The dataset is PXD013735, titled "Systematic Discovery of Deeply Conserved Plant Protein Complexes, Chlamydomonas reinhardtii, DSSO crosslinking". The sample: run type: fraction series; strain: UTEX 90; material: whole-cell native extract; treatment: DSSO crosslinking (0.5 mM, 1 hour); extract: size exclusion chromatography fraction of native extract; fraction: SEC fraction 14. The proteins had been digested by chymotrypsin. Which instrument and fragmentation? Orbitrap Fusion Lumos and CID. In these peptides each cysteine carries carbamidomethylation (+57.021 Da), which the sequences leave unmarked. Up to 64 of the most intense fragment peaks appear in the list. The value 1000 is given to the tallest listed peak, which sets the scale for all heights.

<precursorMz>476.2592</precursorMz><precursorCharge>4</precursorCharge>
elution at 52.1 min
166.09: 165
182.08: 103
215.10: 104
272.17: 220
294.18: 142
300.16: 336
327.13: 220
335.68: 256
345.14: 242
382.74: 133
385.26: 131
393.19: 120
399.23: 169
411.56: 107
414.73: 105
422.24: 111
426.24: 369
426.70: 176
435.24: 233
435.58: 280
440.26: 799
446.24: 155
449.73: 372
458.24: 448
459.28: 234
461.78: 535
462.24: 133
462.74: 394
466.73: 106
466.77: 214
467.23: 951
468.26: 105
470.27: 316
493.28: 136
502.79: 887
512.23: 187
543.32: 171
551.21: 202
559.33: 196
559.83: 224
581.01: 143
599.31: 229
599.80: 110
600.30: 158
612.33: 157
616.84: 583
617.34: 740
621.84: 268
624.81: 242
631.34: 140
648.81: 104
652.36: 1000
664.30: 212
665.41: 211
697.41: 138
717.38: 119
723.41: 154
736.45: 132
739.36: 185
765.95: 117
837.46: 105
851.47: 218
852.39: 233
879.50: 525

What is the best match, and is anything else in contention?
1) KAAQAEADLINGRERLF (prob. 99%)

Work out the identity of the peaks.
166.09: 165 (y1)
182.08: 103 (?)
215.10: 104 (?)
272.17: 220 (?)
294.18: 142 (?)
300.16: 336 (b6^2)
327.13: 220 (?)
335.68: 256 (b7^2)
345.14: 242 (?)
382.74: 133 (?)
385.26: 131 (?)
393.19: 120 (b8^2)
399.23: 169 (b4)
411.56: 107 (y10^3)
414.73: 105 (?)
422.24: 111 (?)
426.24: 369 (?)
426.70: 176 (?)
435.24: 233 (y11^3)
435.58: 280 (y11^3 13C)
440.26: 799 (?)
446.24: 155 (y7^2)
449.73: 372 (b9^2)
458.24: 448 (?)
459.28: 234 (?)
461.78: 535 (?)
462.24: 133 (?)
462.74: 394 (?)
466.73: 106 (?)
466.77: 214 (?)
467.23: 951 (?)
468.26: 105 (?)
470.27: 316 (b5)
493.28: 136 (?)
502.79: 887 (y8^2)
512.23: 187 (?)
543.32: 171 (?)
551.21: 202 (?)
559.33: 196 (y9^2)
559.83: 224 (y9^2 13C)
581.01: 143 (?)
599.31: 229 (b6)
599.80: 110 (?)
600.30: 158 (?)
612.33: 157 (?)
616.84: 583 (y10^2)
617.34: 740 (y10^2 13C)
621.84: 268 (?)
624.81: 242 (?)
631.34: 140 (?)
648.81: 104 (?)
652.36: 1000 (y11^2)
664.30: 212 (?)
665.41: 211 (?)
697.41: 138 (?)
717.38: 119 (?)
723.41: 154 (?)
736.45: 132 (?)
739.36: 185 (?)
765.95: 117 (?)
837.46: 105 (?)
851.47: 218 (?)
852.39: 233 (?)
879.50: 525 (?)

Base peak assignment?
m/z 652.36, ion y11^2, the last 11 residues (ADLINGRERLF), charge 2+.

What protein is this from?
Dynein axonemal heavy chain 7 (CHLRE_02g141606v5, A0A2K3E486), residues 840 to 856; the same sequence is also encoded elsewhere (other genes: 1).

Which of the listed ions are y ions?
y1, y7, y8, y9, y10 and y11.

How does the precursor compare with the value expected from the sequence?
The expected m/z is 476.2603, making the error -2.2 ppm.